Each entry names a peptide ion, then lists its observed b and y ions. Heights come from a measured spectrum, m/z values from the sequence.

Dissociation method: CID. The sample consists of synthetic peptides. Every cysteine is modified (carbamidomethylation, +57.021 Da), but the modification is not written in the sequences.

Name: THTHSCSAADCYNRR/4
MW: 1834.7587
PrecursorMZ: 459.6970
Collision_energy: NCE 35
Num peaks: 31
166.114 11 y2(2+)
175.119 22 y1
203.447 22 y4(3+)
239.114 304 b2
282.630 65 b5(2+)
304.667 11 y4(2+)
331.220 11 y2
340.162 65 b3
342.491 11 y8(3+)
362.645 54 b6(2+)
384.682 640 y5(2+)
406.161 54 b7(2+)
410.154 11 b11(3+)
424.845 65 y10(3+)
441.680 163 b8(2+)
442.196 65 y6(2+)
445.263 11 y3
453.856 65 y11(3+)
477.220 261 b4
499.542 65 y12(3+)
502.523 11 b13(3+)
513.233 250 y8(2+)
533.225 999 y13(3+)
534.712 174 b10(2+)
554.556 22 b14(3+)
556.749 565 y9(2+)
564.253 22 b5
578.911 119 y14(3+)
614.727 22 b11(2+)
636.764 250 y10(2+)
680.280 326 y11(2+)

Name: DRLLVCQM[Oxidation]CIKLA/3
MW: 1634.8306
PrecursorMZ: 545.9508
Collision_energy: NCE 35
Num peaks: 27
203.139 105 y2
299.190 11 b5(2+)
302.678 21 y5(2+)
331.234 200 y3
376.196 21 y6(2+)
379.205 53 b6(2+)
385.219 11 b3
440.225 53 y7(2+)
443.234 53 b7(2+)
444.318 53 y4
498.303 95 b4
516.752 315 b8(2+)
520.240 126 y8(2+)
569.775 105 y9(2+)
596.767 42 b9(2+)
597.372 221 b5
604.349 105 y5
653.309 715 b10(2+)
682.859 21 y11(2+)
717.357 999 b11(2+)
751.384 53 y6
757.403 32 b6
773.899 789 b12(2+)
879.443 32 y7
885.461 11 b7
1039.473 11 y8
1305.611 63 b10

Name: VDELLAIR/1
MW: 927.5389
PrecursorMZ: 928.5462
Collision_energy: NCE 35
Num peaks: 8
457.229 20 b4
472.324 10 y4
570.313 10 b5
585.408 170 y5
641.350 40 b6
714.451 999 y6
754.435 10 b7
829.478 10 y7

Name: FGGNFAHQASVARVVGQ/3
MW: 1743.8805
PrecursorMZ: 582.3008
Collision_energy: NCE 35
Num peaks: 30
204.098 100 y2
205.097 30 b2
303.166 20 y3
364.724 10 y7(2+)
376.162 20 b4
402.235 10 y4
408.240 10 y8(2+)
430.196 30 b8(2+)
443.759 30 y9(2+)
465.714 50 b9(2+)
507.788 20 y10(2+)
509.230 80 b10(2+)
523.230 20 b5
558.336 100 y5
576.318 20 y11(2+)
594.267 20 b6
611.836 50 y12(2+)
629.373 220 y6
672.334 60 b13(2+)
685.370 70 y13(2+)
721.868 180 b14(2+)
728.441 90 y7
731.326 20 b7
742.392 30 y14(2+)
771.402 999 b15(2+)
799.413 519 y16(2+)
815.473 110 y8
886.510 30 y9
930.422 10 b9
1017.454 20 b10